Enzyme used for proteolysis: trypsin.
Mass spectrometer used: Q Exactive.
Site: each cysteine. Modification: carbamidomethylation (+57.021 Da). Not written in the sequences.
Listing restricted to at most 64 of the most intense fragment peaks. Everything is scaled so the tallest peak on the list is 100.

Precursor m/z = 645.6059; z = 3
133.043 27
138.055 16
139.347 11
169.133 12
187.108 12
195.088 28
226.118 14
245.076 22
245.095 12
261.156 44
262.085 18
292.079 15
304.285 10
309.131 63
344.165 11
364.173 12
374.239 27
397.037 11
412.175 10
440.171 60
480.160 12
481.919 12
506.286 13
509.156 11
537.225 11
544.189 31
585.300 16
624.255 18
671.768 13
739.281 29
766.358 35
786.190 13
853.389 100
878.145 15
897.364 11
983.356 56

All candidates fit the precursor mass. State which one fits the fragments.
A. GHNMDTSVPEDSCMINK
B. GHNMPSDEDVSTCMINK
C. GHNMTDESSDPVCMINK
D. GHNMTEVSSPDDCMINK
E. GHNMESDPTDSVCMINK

The answer is B.

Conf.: 99%
Assigned peaks:
immonium C(cam): 133.04
VS internal: 187.11
b2: 195.09
DE internal: 245.08
y2: 261.16
TC internal: 262.09
CM internal: 292.08
b3: 309.13
y3: 374.24
a4: 412.18
b4: 440.17
STCM internal: 480.16
b5: 537.23
PSDED internal: 544.19
b6: 624.26
b7: 739.28
y6: 766.36
y7: 853.39
b9: 983.36